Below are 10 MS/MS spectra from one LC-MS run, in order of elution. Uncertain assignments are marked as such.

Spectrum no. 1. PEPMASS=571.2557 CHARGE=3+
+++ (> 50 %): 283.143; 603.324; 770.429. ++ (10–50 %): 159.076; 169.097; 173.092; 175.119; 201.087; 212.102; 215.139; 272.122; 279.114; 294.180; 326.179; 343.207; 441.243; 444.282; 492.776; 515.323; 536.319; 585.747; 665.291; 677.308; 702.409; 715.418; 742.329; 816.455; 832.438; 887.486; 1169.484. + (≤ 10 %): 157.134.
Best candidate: unassigned
Observed mass: 1710.745 Da

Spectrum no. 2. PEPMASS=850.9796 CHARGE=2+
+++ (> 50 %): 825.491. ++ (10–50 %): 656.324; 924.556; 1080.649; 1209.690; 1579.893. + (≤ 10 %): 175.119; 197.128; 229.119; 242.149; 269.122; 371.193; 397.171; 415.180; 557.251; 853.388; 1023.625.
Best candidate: unidentified
Observed mass: 1699.945 Da

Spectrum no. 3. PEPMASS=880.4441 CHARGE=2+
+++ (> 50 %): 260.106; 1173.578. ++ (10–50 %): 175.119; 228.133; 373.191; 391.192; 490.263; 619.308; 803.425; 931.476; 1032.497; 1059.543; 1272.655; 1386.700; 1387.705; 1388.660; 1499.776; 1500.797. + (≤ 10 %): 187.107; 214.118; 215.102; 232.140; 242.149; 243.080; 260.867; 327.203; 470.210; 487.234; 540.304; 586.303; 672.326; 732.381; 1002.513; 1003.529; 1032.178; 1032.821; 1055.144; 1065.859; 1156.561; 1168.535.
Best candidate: MQLNVNGAQAIEVSER as its M+1 isotope (confidence 90%)
Theoretical neutral mass: 1757.8730 Da; Observed mass: 1758.874 Da (M+1 peak); Order not fixed by the main ion series: M1-Q2, S14-E15
Identified fragments:
y1+	175.119
y3+	391.192
y4+	490.263
y5+	619.308
y6+	732.381
y7+	803.425
y8+	931.476
y9+	1002.513
y10+	1059.543
y11+	1173.578
y12+	1272.655
y13+	1386.700
y14+	1499.776
b2+	260.106
b3+	373.191
b4+	487.234
b5+	586.303
y11-NH3+	1156.561
b2-NH3+	243.080
b4-NH3+	470.210
VS internal	187.107
NV internal	214.118
LN internal	228.133
QL internal	242.149
LNV internal	327.203
y13+ M+1	1387.705

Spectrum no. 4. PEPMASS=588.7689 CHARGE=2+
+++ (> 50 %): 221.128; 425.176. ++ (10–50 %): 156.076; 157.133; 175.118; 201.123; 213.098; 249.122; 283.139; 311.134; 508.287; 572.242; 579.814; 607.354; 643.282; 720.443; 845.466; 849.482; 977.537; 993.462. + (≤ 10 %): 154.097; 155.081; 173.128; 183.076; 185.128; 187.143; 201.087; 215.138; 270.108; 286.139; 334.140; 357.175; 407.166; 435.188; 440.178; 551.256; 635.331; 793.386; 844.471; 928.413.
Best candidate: unidentified
Observed mass: 1175.523 Da
Several fragments fit a peptide of similar m/z: QAGAEIVSFVR, charge 2, m/z 588.82; its peaks: y1+ 175.118, y4+ 508.287, y5+ 607.354, y6+ 720.443, y7+ 849.482, y9+ 977.537

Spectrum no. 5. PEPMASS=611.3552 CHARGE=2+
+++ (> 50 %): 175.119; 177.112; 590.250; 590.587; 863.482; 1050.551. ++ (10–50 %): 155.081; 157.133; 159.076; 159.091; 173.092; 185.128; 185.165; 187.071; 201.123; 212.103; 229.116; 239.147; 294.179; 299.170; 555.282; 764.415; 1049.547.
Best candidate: not identified
Observed mass: 1220.696 Da

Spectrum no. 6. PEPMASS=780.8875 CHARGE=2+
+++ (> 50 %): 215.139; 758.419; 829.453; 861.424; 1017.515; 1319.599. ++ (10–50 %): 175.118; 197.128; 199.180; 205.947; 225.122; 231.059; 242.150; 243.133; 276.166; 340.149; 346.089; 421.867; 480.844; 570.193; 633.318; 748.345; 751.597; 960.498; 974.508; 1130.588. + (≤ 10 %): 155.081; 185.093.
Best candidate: EAETLGMAPELMLR (confidence 90%)
Theoretical neutral mass: 1559.7688 Da; Observed mass: 1559.760 Da; Order not fixed by the main ion series: E1-T4, P9-L13
Identified fragments:
y1+	175.118
y6+	758.419
y7+	829.453
y8+	960.498
y9+	1017.515
y10+	1130.588

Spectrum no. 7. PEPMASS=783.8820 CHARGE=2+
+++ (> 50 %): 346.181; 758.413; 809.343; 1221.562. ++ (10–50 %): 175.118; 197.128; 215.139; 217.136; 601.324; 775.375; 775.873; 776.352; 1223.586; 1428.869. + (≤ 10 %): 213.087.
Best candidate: no reliable match
Observed mass: 1565.749 Da

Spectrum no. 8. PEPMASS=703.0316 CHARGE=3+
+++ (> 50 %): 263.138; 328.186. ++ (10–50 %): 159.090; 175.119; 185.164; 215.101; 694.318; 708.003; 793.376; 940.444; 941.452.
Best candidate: ITRVEPSLEAAFVDFGAER (confidence 60%)
Observed mass: 2106.073 Da
Identified fragments:
y1+	175.119
y6+	694.318
y7+	793.376
y8+	940.444
y8+ M+1	941.452

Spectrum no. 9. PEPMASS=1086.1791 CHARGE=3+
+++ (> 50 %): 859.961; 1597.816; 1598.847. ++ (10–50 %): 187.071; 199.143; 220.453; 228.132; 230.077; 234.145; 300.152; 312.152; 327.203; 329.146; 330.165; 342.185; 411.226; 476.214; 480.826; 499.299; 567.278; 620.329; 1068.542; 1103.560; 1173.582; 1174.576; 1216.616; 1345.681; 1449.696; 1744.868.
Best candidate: no peptide assigned
Observed mass: 3255.515 Da

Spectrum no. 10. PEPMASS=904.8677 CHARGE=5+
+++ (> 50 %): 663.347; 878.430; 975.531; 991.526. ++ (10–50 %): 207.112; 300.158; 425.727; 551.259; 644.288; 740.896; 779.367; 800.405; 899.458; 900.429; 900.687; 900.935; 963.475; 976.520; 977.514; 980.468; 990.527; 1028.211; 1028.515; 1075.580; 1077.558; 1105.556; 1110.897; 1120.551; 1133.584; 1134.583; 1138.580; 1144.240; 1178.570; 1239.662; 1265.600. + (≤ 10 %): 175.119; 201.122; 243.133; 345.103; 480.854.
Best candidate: not identified
Observed mass: 4519.302 Da

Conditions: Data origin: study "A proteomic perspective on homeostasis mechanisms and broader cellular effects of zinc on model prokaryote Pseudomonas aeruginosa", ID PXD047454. Taxon: Pseudomonas aeruginosa PAO1. The sample: material: cells; medium: M9 minimal medium; time: 16 h (mid-log phase). Proteins were subjected to digestion with trypsin. MS used: Q Exactive.